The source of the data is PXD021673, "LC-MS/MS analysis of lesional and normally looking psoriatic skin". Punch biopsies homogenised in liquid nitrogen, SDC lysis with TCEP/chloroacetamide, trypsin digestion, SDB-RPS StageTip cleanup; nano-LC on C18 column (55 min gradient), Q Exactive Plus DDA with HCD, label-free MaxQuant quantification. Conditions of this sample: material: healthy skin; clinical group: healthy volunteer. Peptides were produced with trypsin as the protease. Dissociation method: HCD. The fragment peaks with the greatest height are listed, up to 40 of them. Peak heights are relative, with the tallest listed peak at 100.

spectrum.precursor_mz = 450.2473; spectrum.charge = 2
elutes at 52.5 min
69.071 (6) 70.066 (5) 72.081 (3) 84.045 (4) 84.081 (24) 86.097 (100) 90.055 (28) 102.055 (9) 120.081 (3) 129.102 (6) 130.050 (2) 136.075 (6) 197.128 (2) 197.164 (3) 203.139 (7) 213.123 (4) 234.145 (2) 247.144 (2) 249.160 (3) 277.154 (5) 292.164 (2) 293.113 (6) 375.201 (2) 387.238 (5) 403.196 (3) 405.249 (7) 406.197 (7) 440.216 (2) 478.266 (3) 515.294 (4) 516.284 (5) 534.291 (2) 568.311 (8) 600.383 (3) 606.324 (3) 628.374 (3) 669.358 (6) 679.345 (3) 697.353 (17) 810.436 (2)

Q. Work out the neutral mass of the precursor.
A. Taking the proton mass 1.00728 off the m/z and then multiplying by 2 gives 898.480 Da.

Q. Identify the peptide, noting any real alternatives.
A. KYLYEIA, fairly high

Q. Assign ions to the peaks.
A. 90.055 is y1 | 203.139 is y2 | 292.164 is b2 | 405.249 is b3 | 568.311 is b4 | 697.353 is b5 | 810.436 is b6 | 387.238 is b3-18 | 679.345 is b5-18 | 669.358 is a5 | 249.160 is int YL-28 | 277.154 is int YL | 293.113 is int YE | 406.197 is int LYE | 440.216 is int YLY | 84.045 is imm E-18 | 84.081 is imm K-17 | 86.097 is imm L/I | 102.055 is imm E | 136.075 is imm Y

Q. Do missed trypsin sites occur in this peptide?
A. 1, located after K1.

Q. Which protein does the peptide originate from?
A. Albumin (ALB, P02768), residues 161 to 167; number of other genes with the same peptide: 1.

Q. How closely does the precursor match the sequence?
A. Since the calculated m/z is 450.2473, the error works out to 0.0 ppm.

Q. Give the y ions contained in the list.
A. y1 and y2.